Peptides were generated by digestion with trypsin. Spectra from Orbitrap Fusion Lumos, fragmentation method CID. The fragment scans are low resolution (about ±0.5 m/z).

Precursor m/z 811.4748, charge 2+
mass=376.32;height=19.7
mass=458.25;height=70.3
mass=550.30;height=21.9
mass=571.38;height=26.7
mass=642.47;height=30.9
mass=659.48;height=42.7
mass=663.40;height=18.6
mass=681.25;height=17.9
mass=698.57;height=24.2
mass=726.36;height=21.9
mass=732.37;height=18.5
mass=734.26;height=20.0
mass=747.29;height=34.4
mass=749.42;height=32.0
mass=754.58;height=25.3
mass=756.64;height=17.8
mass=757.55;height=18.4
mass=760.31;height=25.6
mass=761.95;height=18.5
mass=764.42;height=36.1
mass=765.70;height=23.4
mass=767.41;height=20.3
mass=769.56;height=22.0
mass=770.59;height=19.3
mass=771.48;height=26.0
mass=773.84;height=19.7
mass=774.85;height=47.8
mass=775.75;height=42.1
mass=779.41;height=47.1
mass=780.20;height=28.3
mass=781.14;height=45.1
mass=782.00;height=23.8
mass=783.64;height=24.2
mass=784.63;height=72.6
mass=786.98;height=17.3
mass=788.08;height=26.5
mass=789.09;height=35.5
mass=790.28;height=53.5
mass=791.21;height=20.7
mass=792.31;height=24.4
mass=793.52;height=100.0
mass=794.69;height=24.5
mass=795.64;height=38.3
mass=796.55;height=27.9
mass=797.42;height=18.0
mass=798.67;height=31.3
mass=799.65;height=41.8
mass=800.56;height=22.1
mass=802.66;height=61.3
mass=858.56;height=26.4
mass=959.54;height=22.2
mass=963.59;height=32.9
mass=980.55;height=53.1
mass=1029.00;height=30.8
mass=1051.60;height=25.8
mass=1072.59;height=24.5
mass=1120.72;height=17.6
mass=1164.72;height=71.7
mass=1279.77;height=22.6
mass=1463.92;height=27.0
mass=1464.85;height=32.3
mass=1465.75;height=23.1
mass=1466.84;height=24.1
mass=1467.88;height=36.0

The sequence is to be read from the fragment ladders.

For the precursor at m/z 811.4748 in charge state 2+, the neutral mass is 1620.935 Da.

y ions read from the C-terminal end; the starting point is water plus a proton (19.018):
y1 376.32: +357.30 = K(+229.16)
y3 550.30: +173.98 = maybe S + S
y4 663.40: +113.10 = L/I
y5 764.42: +101.02 = T
y7 980.55: +216.13 = possibly D + T, or E + S (order not shown)
y8 1051.60: +71.05 = A
y9 1164.72: +113.12 = L/I
y10 1279.77: +115.05 = D
MH+ exceeds the last y ion by 342.17, corresponding to L/I with the terminal +229.16

b series, reading in from the N-terminus, initial value a proton (1.007):
b2 458.25: +457.24 = possibly D + L/I, or E + V, or M + P, or N + N, after taking off the terminal +229.16 (order not shown)
b3 571.38: +113.13 = L/I
b4 642.47: +71.09 = A
b6 858.56: +216.09 = possibly D + T, or E + S (order not shown)
b7 959.54: +100.98 = T
b8 1072.59: +113.05 = L/I
From: last b ion; to: whole peptide (MH+ - H2O); difference: 531.34 = a gap, left open

Combined: (+229.16)-LDLA[gap 216.09]TL[gap 173.98]K(+229.16). These steps give only the mass of each gap. Each L may be isoleucine.

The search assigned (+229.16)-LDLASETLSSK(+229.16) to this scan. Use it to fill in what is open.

Gap 216.09 -> SE (216.075)
Gap 173.98 -> SS (174.064)
The peptide's calculated mass is 1620.934 Da.

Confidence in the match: 99%
Peak identities: 376.32 = y1, 550.30 = y3, 663.40 = y4, 764.42 = y5, 980.55 = y7, 1051.60 = y8, 1164.72 = y9, 1279.77 = y10, 458.25 = b2, 571.38 = b3, 642.47 = b4, 858.56 = b6, 959.54 = b7, 1072.59 = b8, 802.66 = parent-H2O++